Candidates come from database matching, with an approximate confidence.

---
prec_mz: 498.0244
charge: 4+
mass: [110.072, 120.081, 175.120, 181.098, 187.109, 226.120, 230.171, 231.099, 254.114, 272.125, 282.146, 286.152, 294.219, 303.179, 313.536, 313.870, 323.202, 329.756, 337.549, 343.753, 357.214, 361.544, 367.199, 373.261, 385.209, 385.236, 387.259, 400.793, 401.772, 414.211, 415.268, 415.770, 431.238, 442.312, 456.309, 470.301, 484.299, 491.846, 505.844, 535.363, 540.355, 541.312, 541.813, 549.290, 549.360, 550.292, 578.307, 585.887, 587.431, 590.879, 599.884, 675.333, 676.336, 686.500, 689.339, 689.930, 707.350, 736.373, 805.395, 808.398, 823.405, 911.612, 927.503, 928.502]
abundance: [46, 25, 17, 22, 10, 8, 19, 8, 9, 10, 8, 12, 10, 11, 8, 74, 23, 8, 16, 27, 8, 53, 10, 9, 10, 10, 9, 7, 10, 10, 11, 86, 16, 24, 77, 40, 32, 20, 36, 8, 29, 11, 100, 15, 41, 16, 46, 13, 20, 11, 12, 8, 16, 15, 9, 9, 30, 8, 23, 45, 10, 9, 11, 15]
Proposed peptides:
1) [+229.1629]-K[+229.1629]WGHN[+0.9840]VTEFQQR, probability 0.99
Elemental formula: C84[13C]8H139N23[15N]2O24
Calculated mass: 1988.0634 Da
Mass error: +2.6 ppm
Bond coverage: 11 of 11
Protein match: ERO1-like protein alpha (Ero1a, Q8R180)
Residues: 272-283
Assignments: 110.072 is imm. H; 120.081 is imm. F; 175.120 is y1; 230.171 is whole tag; 231.099 is int TE; 286.152 is y2-NH3; 294.219 is b1^2; 303.179 is y2; 323.202 is b4^3; 361.544 is b5^3; 387.259 is b2^2; 414.211 is y3-NH3; 415.770 is b3^2; 431.238 is y3; 484.299 is b4^2; 541.813 is b5^2; 578.307 is y4; 587.431 is b1; 689.339 is y5-H2O; 707.350 is y5; 808.398 is y6

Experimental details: The sample was taken from Mus musculus. The sample: strain: C57BL/6J; material: pancreatic islets.